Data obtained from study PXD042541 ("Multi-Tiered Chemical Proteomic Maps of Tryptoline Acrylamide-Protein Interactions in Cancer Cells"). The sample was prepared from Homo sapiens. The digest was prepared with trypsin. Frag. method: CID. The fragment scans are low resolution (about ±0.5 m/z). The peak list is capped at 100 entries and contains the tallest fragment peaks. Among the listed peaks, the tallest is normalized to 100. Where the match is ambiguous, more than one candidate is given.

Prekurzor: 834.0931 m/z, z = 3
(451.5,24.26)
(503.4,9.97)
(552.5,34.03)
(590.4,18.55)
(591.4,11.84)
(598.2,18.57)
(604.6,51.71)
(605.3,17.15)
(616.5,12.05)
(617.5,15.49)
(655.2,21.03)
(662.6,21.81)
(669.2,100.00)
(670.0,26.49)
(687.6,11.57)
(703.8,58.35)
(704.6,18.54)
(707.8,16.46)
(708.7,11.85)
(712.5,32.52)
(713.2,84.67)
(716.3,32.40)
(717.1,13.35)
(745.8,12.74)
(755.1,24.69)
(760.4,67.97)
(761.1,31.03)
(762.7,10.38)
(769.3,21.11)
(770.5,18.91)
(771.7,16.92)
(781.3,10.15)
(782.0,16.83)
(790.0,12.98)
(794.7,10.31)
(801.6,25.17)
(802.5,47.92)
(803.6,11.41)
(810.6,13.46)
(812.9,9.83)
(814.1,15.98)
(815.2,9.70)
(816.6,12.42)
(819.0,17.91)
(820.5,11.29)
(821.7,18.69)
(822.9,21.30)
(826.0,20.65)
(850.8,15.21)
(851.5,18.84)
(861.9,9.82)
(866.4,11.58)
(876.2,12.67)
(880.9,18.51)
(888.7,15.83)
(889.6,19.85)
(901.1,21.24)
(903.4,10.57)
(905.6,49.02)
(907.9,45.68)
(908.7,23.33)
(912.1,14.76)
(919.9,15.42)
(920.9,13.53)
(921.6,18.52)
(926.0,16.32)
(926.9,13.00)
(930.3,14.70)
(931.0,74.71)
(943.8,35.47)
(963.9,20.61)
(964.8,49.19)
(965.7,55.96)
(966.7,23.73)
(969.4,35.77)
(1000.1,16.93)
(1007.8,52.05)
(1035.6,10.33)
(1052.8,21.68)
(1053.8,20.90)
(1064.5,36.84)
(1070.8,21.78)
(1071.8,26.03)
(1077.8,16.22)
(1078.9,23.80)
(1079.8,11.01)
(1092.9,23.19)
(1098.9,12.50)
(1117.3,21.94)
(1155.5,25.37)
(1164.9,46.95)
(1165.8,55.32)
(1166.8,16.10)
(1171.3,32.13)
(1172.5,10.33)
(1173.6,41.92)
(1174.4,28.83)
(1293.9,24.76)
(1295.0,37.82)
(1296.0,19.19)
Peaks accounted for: 503.4 = y4 | 604.6 = b8^2+ | 616.5 = y5 | 662.6 = b3 | 669.2 = b9^2+ | 687.6 = y6 | 712.5 = b10^2+ | 716.3 = y12^2+ | 769.3 = b11^2+ | 801.6 = y7 | 850.8 = b12^2+ | 889.6 = b6-18 | 907.9 = b13^2+ or b6 | 964.8 = y8 | 1052.8 = b7-18 | 1070.8 = b7 | 1077.8 = y9 | 1164.9 = y10 | 1293.9 = y11
Interpretation: [TMTpro]-EVEGTSYHESLYNALQSLR
ID confidence: 0.99
Precursor mass error: +0.3 ppm
Explained intensity: 23%
Cleavages seen: 10 of 18
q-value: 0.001
Protein match: Serine-protein kinase ATM (ATM, Q13315)
Residues: 2118-2136
Taxon: Homo sapiens